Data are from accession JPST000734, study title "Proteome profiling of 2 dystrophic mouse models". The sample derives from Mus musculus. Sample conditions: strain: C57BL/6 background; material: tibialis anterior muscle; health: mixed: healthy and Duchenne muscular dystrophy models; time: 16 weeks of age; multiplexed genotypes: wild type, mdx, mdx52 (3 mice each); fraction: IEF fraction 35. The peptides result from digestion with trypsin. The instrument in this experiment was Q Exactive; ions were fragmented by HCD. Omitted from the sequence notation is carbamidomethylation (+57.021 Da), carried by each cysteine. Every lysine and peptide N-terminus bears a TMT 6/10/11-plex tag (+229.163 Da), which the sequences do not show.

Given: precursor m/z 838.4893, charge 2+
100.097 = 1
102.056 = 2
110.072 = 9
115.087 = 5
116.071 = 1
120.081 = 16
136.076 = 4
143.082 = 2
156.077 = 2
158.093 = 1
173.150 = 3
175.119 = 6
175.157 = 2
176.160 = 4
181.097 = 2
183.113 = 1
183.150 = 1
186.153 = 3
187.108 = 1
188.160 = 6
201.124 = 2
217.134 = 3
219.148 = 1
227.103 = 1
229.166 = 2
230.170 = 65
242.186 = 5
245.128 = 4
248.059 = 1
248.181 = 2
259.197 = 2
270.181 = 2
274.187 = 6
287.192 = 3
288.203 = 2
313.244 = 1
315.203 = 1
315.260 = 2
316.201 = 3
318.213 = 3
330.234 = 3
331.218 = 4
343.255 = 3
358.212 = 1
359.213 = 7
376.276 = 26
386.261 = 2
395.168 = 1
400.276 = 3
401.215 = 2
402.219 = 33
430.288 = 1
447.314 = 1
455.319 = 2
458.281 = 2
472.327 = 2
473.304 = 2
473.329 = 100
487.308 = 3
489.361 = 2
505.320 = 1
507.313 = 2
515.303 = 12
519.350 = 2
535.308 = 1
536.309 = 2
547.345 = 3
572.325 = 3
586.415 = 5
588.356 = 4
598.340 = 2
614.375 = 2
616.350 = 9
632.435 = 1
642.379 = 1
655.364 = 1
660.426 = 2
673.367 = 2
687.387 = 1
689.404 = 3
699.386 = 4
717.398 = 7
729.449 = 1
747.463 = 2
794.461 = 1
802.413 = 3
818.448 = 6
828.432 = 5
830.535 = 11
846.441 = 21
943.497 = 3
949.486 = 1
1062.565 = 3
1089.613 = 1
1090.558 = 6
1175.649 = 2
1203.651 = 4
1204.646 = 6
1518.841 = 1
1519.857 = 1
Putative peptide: GDLTTEPFLPK - high, 99%
Theoretical neutral mass: 1674.9598 Da
Intensity explained: 68%
Cleavages seen: 10 of 10
Taxon: Mus musculus
Peak annotations: 473.329 is y2, 230.170 is intact tag, 402.219 is b2, 376.276 is y1, 846.441 is b6, 120.081 is immonium F, 515.303 is b3, 830.535 is y5, 616.350 is b4, 717.398 is b5, 1090.558 is b8, 818.448 is a6, 586.415 is y3, 828.432 is b6-H2O, 699.386 is b5-H2O, 245.128 is int PF, 1203.651 is b9, 588.356 is a4, 689.404 is a5, 1062.565 is a8, 217.134 is int PF-CO, 287.192 is b1, 487.308 is a3, 943.497 is b7, 102.056 is immonium E, 598.340 is b4-H2O, 259.197 is a1, 1175.649 is a9, 455.319 is y2-H2O, 358.212 is int PFL, 227.103 is int EP